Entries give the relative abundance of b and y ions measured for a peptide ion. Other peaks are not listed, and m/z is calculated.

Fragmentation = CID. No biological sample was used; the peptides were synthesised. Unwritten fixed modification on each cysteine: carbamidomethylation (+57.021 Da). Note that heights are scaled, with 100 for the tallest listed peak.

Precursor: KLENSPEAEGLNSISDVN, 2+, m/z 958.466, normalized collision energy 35
```text
mz 347.16; intensity 1; id y3
mz 371.23; intensity 5; id b3
mz 434.19; intensity 23; id y4
mz 485.27; intensity 12; id b4
mz 528.25; intensity 1; id b10 2+
mz 547.27; intensity 7; id y5
mz 572.30; intensity 30; id b5
mz 634.30; intensity 11; id y6
mz 641.82; intensity 2; id b12 2+
mz 669.36; intensity 5; id b6
mz 685.33; intensity 9; id b13 2+
mz 741.88; intensity 11; id b14 2+
mz 748.35; intensity 19; id y7
mz 785.39; intensity 9; id b15 2+
mz 798.40; intensity 44; id b7
mz 842.90; intensity 65; id b16 2+
mz 861.43; intensity 8; id y8
mz 869.44; intensity 61; id b8
mz 892.44; intensity 95; id b17 2+
mz 918.45; intensity 37; id y9
mz 998.48; intensity 100; id b9
mz 1047.50; intensity 21; id y10
mz 1055.50; intensity 13; id b10
mz 1118.53; intensity 22; id y11
mz 1168.58; intensity 71; id b11
mz 1247.57; intensity 2; id y12
mz 1282.63; intensity 47; id b12
mz 1344.63; intensity 33; id y13
mz 1369.66; intensity 18; id b13
mz 1431.66; intensity 9; id y14
mz 1482.74; intensity 88; id b14
mz 1545.70; intensity 6; id y15
mz 1569.78; intensity 14; id b15
mz 1674.75; intensity 4; id y16
mz 1684.80; intensity 9; id b16
mz 1783.87; intensity 1; id b17
mz 1787.83; intensity 1; id y17
```

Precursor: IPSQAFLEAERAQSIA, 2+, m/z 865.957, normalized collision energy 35
```text
mz 290.17; intensity 2; id y3
mz 298.18; intensity 1; id b3
mz 418.23; intensity 3; id y4
mz 423.23; intensity 1; id y8 2+
mz 426.23; intensity 7; id b4
mz 489.27; intensity 3; id y5
mz 497.27; intensity 11; id b5
mz 544.29; intensity 1; id y10 2+
mz 621.83; intensity 4; id b11 2+
mz 644.34; intensity 25; id b6
mz 645.37; intensity 43; id y6
mz 653.34; intensity 1; id y12 2+
mz 657.35; intensity 10; id b12 2+
mz 717.37; intensity 2; id y13 2+
mz 721.38; intensity 57; id b13 2+
mz 757.42; intensity 24; id b7
mz 760.89; intensity 1; id y14 2+
mz 764.89; intensity 100; id b14 2+
mz 774.41; intensity 33; id y7
mz 809.42; intensity 23; id y15 2+
mz 821.43; intensity 91; id b15 2+
mz 845.45; intensity 47; id y8
mz 886.47; intensity 18; id b8
mz 957.50; intensity 13; id b9
mz 974.49; intensity 68; id y9
mz 1086.55; intensity 17; id b10
mz 1087.57; intensity 65; id y10
mz 1234.64; intensity 58; id y11
mz 1242.65; intensity 26; id b11
mz 1305.68; intensity 30; id y12
mz 1313.68; intensity 24; id b12
mz 1433.74; intensity 7; id y13
mz 1441.74; intensity 23; id b13
mz 1520.77; intensity 17; id y14
mz 1528.78; intensity 6; id b14
mz 1617.82; intensity 2; id y15
```

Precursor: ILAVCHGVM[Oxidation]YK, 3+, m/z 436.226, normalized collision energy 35
```text
mz 147.11; intensity 1; id y1
mz 227.18; intensity 47; id b2
mz 229.11; intensity 1; id y3 2+
mz 298.21; intensity 3; id b3
mz 307.15; intensity 1; id y5 2+
mz 310.18; intensity 1; id y2
mz 347.69; intensity 1; id b6 2+
mz 375.68; intensity 1; id y6 2+
mz 376.20; intensity 1; id b7 2+
mz 397.28; intensity 2; id b4
mz 425.73; intensity 1; id b8 2+
mz 457.21; intensity 2; id y3
mz 499.25; intensity 1; id b9 2+
mz 505.23; intensity 14; id y8 2+
mz 540.75; intensity 6; id y9 2+
mz 556.28; intensity 1; id y4
mz 557.31; intensity 1; id b5
mz 580.78; intensity 1; id b10 2+
mz 597.29; intensity 100; id y10 2+
mz 613.30; intensity 3; id y5
mz 750.36; intensity 2; id y6
mz 751.39; intensity 1; id b7
mz 850.46; intensity 1; id b8
mz 910.39; intensity 1; id y7
```

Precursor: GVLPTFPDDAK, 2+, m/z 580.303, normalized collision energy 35
```text
mz 218.15; intensity 1; id y2
mz 270.18; intensity 18; id b3
mz 273.13; intensity 1; id y5 2+
mz 333.18; intensity 1; id y3
mz 367.23; intensity 1; id b4
mz 397.19; intensity 1; id y7 2+
mz 445.72; intensity 100; id y8 2+
mz 448.20; intensity 1; id y4
mz 468.28; intensity 2; id b5
mz 502.26; intensity 49; id y9 2+
mz 545.26; intensity 6; id y5
mz 551.79; intensity 1; id y10 2+
mz 615.35; intensity 5; id b6
mz 692.33; intensity 3; id y6
mz 712.40; intensity 1; id b7
mz 793.37; intensity 2; id y7
mz 827.43; intensity 1; id b8
mz 890.43; intensity 87; id y8
mz 942.46; intensity 1; id b9
mz 1003.51; intensity 3; id y9
mz 1013.49; intensity 1; id b10
```

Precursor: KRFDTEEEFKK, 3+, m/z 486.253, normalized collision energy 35
```text
mz 143.11; intensity 1; id b2 2+
mz 147.11; intensity 7; id y1
mz 211.64; intensity 1; id y3 2+
mz 274.15; intensity 17; id b4 2+
mz 275.21; intensity 2; id y2
mz 276.16; intensity 13; id y4 2+
mz 285.20; intensity 2; id b2
mz 324.68; intensity 4; id b5 2+
mz 340.68; intensity 10; id y5 2+
mz 389.20; intensity 17; id b6 2+
mz 405.21; intensity 7; id y6 2+
mz 422.28; intensity 18; id y3
mz 432.27; intensity 2; id b3
mz 453.72; intensity 16; id b7 2+
mz 455.73; intensity 49; id y7 2+
mz 513.24; intensity 1; id y8 2+
mz 518.24; intensity 16; id b8 2+
mz 547.30; intensity 31; id b4
mz 551.32; intensity 18; id y4
mz 586.78; intensity 4; id y9 2+
mz 591.77; intensity 16; id b9 2+
mz 648.35; intensity 7; id b5
mz 655.82; intensity 100; id b10 2+
mz 664.83; intensity 30; id y10 2+
mz 680.36; intensity 27; id y5
mz 777.39; intensity 9; id b6
mz 809.40; intensity 4; id y6
mz 906.43; intensity 4; id b7
mz 910.45; intensity 6; id y7
mz 1035.47; intensity 6; id b8
mz 1172.55; intensity 1; id y9
mz 1182.54; intensity 8; id b9
```

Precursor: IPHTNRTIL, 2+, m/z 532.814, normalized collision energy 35
```text
mz 211.14; intensity 1; id b2
mz 225.13; intensity 1; id b4 2+
mz 245.19; intensity 1; id y2
mz 251.67; intensity 1; id y4 2+
mz 282.15; intensity 1; id b5 2+
mz 346.23; intensity 1; id y3
mz 348.20; intensity 2; id b3
mz 360.20; intensity 1; id b6 2+
mz 410.72; intensity 3; id b7 2+
mz 427.75; intensity 100; id y7 2+
mz 449.25; intensity 1; id b4
mz 476.27; intensity 44; id y8 2+
mz 502.33; intensity 1; id y4
mz 563.29; intensity 1; id b5
mz 616.38; intensity 2; id y5
mz 717.43; intensity 5; id y6
mz 719.39; intensity 1; id b6
mz 820.44; intensity 1; id b7
mz 854.48; intensity 4; id y7
mz 933.53; intensity 1; id b8
mz 951.54; intensity 1; id y8
```

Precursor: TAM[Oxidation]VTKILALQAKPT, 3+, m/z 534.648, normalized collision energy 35
```text
mz 173.09; intensity 3; id b2
mz 173.11; intensity 3; id y3 2+
mz 217.12; intensity 36; id y2
mz 272.66; intensity 4; id y5 2+
mz 320.13; intensity 6; id b3
mz 324.67; intensity 1; id b6 2+
mz 329.20; intensity 10; id y6 2+
mz 345.21; intensity 11; id y3
mz 364.72; intensity 3; id y7 2+
mz 381.21; intensity 3; id b7 2+
mz 416.25; intensity 28; id y4
mz 419.20; intensity 6; id b4
mz 421.26; intensity 4; id y8 2+
mz 437.76; intensity 11; id b8 2+
mz 473.28; intensity 22; id b9 2+
mz 477.80; intensity 40; id y9 2+
mz 520.24; intensity 6; id b5
mz 529.82; intensity 1; id b10 2+
mz 541.85; intensity 1; id y10 2+
mz 544.31; intensity 22; id y5
mz 592.37; intensity 11; id y11 2+
mz 593.85; intensity 24; id b11 2+
mz 629.37; intensity 18; id b12 2+
mz 641.91; intensity 15; id y12 2+
mz 648.34; intensity 3; id b6
mz 657.39; intensity 18; id y6
mz 693.41; intensity 100; id b13 2+
mz 715.43; intensity 51; id y13 2+
mz 728.43; intensity 19; id y7
mz 750.94; intensity 2; id y14 2+
mz 761.42; intensity 11; id b7
mz 841.51; intensity 2; id y8
mz 874.51; intensity 13; id b8
mz 945.54; intensity 18; id b9
mz 954.60; intensity 1; id y9
mz 1058.63; intensity 12; id b10
mz 1186.69; intensity 3; id b11
mz 1257.72; intensity 5; id b12
```

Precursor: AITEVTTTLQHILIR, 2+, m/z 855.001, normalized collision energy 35
```text
mz 286.18; intensity 2; id b3
mz 288.20; intensity 4; id y2
mz 401.29; intensity 25; id y3
mz 415.22; intensity 6; id b4
mz 497.31; intensity 2; id y8 2+
mz 514.29; intensity 22; id b5
mz 514.37; intensity 22; id y4
mz 547.84; intensity 2; id y9 2+
mz 598.32; intensity 10; id b11 2+
mz 598.36; intensity 10; id y10 2+
mz 615.33; intensity 7; id b6
mz 647.90; intensity 12; id y11 2+
mz 651.43; intensity 44; id y5
mz 711.40; intensity 3; id b13 2+
mz 712.42; intensity 11; id y12 2+
mz 716.38; intensity 3; id b7
mz 762.94; intensity 58; id y13 2+
mz 767.95; intensity 2; id b14 2+
mz 779.49; intensity 50; id y6
mz 817.43; intensity 6; id b8
mz 819.48; intensity 5; id y14 2+
mz 892.57; intensity 42; id y7
mz 930.51; intensity 4; id b9
mz 993.62; intensity 45; id y8
mz 1058.57; intensity 5; id b10
mz 1094.67; intensity 51; id y9
mz 1195.63; intensity 100; id b11
mz 1195.72; intensity 100; id y10
mz 1294.78; intensity 18; id y11
mz 1308.72; intensity 27; id b12
mz 1421.80; intensity 12; id b13
mz 1423.83; intensity 4; id y12
mz 1524.87; intensity 3; id y13
mz 1534.88; intensity 19; id b14
```

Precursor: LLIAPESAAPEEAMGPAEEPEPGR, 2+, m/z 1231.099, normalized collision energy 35
```text
mz 411.30; intensity 4; id b4
mz 458.24; intensity 1; id y4
mz 508.35; intensity 1; id b5
mz 555.29; intensity 19; id y5
mz 637.39; intensity 2; id b6
mz 684.33; intensity 10; id y6
mz 685.31; intensity 4; id y13 2+
mz 724.42; intensity 2; id b7
mz 795.46; intensity 12; id b8
mz 798.35; intensity 2; id y15 2+
mz 813.37; intensity 6; id y7
mz 866.50; intensity 27; id b9
mz 869.39; intensity 1; id y17 2+
mz 884.41; intensity 3; id y8
mz 912.91; intensity 1; id y18 2+
mz 963.55; intensity 2; id b10
mz 981.46; intensity 19; id y9
mz 1025.95; intensity 82; id y20 2+
mz 1038.49; intensity 42; id y10
mz 1061.47; intensity 35; id y21 2+
mz 1092.59; intensity 3; id b11
mz 1118.02; intensity 5; id y22 2+
mz 1169.53; intensity 20; id y11
mz 1174.56; intensity 3; id y23 2+
mz 1240.56; intensity 9; id y12
mz 1292.67; intensity 7; id b13
mz 1369.61; intensity 5; id y13
mz 1423.71; intensity 16; id b14
mz 1480.74; intensity 10; id b15
mz 1498.65; intensity 2; id y14
mz 1577.79; intensity 3; id b16
mz 1595.70; intensity 100; id y15
mz 1648.83; intensity 2; id b17
mz 1666.74; intensity 28; id y16
mz 1737.77; intensity 7; id y17
mz 1777.87; intensity 9; id b18
mz 1824.81; intensity 8; id y18
mz 1906.91; intensity 11; id b19
mz 1953.85; intensity 1; id y19
```

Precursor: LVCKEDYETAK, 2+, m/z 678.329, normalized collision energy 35
```text
mz 213.16; intensity 3; id b2
mz 218.15; intensity 2; id y2
mz 306.16; intensity 1; id y5 2+
mz 319.20; intensity 8; id y3
mz 373.18; intensity 10; id b6 2+
mz 373.19; intensity 10; id b3
mz 448.24; intensity 3; id y4
mz 454.71; intensity 1; id b7 2+
mz 492.24; intensity 2; id y8 2+
mz 501.29; intensity 3; id b4
mz 519.23; intensity 2; id b8 2+
mz 569.76; intensity 2; id b9 2+
mz 572.25; intensity 100; id y9 2+
mz 611.30; intensity 23; id y5
mz 621.79; intensity 16; id y10 2+
mz 630.33; intensity 6; id b5
mz 726.33; intensity 14; id y6
mz 745.35; intensity 16; id b6
mz 855.37; intensity 32; id y7
mz 908.42; intensity 5; id b7
mz 983.47; intensity 23; id y8
mz 1037.46; intensity 11; id b8
mz 1138.51; intensity 6; id b9
mz 1143.50; intensity 25; id y9
mz 1209.55; intensity 8; id b10
```

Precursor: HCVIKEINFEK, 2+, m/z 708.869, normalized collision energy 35
```text
mz 276.16; intensity 3; id y2
mz 298.10; intensity 30; id b2
mz 384.20; intensity 1; id b6 2+
mz 390.20; intensity 1; id y6 2+
mz 397.17; intensity 15; id b3
mz 423.22; intensity 10; id y3
mz 440.74; intensity 2; id b7 2+
mz 454.25; intensity 2; id y7 2+
mz 497.76; intensity 2; id b8 2+
mz 510.25; intensity 34; id b4
mz 537.27; intensity 22; id y4
mz 560.32; intensity 3; id y9 2+
mz 571.29; intensity 5; id b9 2+
mz 635.82; intensity 18; id b10 2+
mz 638.34; intensity 12; id b5
mz 640.34; intensity 100; id y10 2+
mz 650.35; intensity 23; id y5
mz 767.39; intensity 5; id b6
mz 779.39; intensity 27; id y6
mz 880.47; intensity 15; id b7
mz 907.49; intensity 34; id y7
mz 994.51; intensity 11; id b8
mz 1020.57; intensity 46; id y8
mz 1119.64; intensity 67; id y9
mz 1141.58; intensity 15; id b9
mz 1270.62; intensity 13; id b10
mz 1279.67; intensity 21; id y10
```